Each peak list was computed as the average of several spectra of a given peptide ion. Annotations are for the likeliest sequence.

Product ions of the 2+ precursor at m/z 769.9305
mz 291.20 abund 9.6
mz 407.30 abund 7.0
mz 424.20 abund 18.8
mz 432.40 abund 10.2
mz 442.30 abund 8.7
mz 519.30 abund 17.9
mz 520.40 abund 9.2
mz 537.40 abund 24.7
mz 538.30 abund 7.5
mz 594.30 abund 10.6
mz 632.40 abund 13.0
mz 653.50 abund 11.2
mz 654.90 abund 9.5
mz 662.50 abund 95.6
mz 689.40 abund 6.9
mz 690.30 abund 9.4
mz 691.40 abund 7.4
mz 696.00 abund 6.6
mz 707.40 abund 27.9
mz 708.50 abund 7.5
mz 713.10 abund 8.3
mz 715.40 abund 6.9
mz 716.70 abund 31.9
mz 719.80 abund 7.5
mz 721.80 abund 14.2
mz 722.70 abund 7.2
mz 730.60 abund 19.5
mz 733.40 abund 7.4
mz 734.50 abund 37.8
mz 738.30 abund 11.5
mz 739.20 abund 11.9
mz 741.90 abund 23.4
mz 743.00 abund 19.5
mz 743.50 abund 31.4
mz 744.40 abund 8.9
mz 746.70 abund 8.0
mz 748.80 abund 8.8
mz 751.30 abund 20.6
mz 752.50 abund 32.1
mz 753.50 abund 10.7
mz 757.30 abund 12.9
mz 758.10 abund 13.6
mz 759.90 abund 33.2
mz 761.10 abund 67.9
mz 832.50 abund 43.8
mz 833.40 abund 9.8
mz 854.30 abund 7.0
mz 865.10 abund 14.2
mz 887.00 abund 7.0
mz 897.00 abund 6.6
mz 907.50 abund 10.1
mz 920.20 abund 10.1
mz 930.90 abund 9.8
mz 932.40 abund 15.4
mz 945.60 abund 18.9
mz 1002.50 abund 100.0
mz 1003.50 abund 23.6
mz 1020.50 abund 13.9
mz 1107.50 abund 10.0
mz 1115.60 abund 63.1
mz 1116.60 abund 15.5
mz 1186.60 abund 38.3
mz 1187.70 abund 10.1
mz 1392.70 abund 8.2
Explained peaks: 407.30 [b4-NH3+] | 424.20 [b4+] | 432.40 [y4+] | 519.30 [y5+ or b5-H2O+] | 537.40 [b5+] | 538.30 [b5+ iso1] | 594.30 [b6+] | 632.40 [y6+] | 662.50 [y13++] | 689.40 [b7-H2O+] | 690.30 [b7-NH3+] | 707.40 [b7+] | 708.50 [b7+ iso1] | 713.10 [y14++] | 761.10 [parent-H2O++] | 832.50 [y8+] | 833.40 [y8+ iso1] | 907.50 [b9+] | 945.60 [y9+] | 1002.50 [y10+] | 1020.50 [b10+] | 1107.50 [b11+] | 1115.60 [y11+] | 1116.60 [y11+ iso1] | 1186.60 [y12+] | 1187.70 [y12+ iso1] | 1392.70 [b14+]
Best hit: NTHALGLAEISTLAK - near certain, 99%
Modified residues: none
Share of listed intensity explained: 56%
Backbone bonds with an ion: 11 of 14
Protein match: Dihydrolipoyllysine-residue acetyltransferase component of pyruvate dehydrogenase complex, mitochondrial (lat1, O59816)

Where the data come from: The biological material was derived from Schizosaccharomyces pombe. Fragmentation mode: CID. MS2 resolution: low (0.5 m/z tolerance).